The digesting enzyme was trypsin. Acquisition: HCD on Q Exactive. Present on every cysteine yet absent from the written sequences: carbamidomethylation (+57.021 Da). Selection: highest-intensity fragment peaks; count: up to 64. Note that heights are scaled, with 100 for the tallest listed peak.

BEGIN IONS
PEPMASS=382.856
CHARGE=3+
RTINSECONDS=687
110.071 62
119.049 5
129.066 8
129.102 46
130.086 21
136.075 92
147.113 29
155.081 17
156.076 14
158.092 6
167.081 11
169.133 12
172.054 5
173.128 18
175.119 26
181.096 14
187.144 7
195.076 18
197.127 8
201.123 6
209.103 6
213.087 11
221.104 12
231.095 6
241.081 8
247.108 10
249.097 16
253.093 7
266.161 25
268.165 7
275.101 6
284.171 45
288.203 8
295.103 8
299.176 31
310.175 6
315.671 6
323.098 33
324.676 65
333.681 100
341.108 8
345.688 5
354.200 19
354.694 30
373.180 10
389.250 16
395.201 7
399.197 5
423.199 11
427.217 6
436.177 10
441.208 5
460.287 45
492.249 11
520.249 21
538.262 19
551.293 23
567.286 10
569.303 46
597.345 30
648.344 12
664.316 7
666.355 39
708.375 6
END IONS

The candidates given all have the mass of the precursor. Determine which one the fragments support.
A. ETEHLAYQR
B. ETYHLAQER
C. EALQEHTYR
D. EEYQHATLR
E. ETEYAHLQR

EEYQHATLR (D).

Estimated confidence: high, 99%
Peak annotations:
175.119  y1
288.203  y2
389.250  y3
460.287  y4
597.345  y5
299.176  y5^2
158.092  y1-NH3
708.375  y6-NH3
354.200  y6-H2O^2
354.694  y6-NH3^2
241.081  b2-H2O
231.095  a2
110.071  imm(H)
136.075  imm(Y)